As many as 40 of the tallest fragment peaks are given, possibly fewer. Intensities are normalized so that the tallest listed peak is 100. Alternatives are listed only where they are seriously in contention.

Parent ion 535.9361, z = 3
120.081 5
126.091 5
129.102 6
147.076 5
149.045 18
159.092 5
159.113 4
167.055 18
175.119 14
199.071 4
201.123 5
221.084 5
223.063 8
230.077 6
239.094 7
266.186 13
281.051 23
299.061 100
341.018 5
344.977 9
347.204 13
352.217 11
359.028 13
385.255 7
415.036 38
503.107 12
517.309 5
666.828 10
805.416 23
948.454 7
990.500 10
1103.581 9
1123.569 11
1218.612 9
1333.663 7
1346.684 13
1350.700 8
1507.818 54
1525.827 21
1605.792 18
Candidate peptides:
1. SSVNDIGDDWK[Trimethyl]ATR - 85%
Theoretical neutral mass: 1604.7794 Da
Matched intensity: 18%
Backbone bonds with an ion: 7 of 13
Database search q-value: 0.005
Protein: Avidin (AVD, P02701)
Organism: Gallus gallus
Measured neutral mass: 1604.786 Da
Peak labels: 175.119 [y1], 347.204 [y3], 352.217 [y5^2+], 990.500 [y8], 1103.581 [y9], 1218.612 [y10], 666.828 [y11^2+], 147.076 [a2], 1605.792 [precursor], 159.092 [immonium W]

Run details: Taxon: Homo sapiens. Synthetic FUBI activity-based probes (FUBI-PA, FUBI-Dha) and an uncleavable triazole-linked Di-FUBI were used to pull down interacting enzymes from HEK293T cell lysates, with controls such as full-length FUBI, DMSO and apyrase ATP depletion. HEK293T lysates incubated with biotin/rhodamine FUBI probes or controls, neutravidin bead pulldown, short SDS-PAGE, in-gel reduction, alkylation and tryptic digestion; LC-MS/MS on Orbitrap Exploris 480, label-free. Conditions of this sample: strain: HEK293T; material: cell lysate pulldown; extract: neutravidin affinity pulldown. Protease for the digest: trypsin. Recorded on Orbitrap Exploris 480. The software merged each recognised isotope cluster into one peak at charge 1.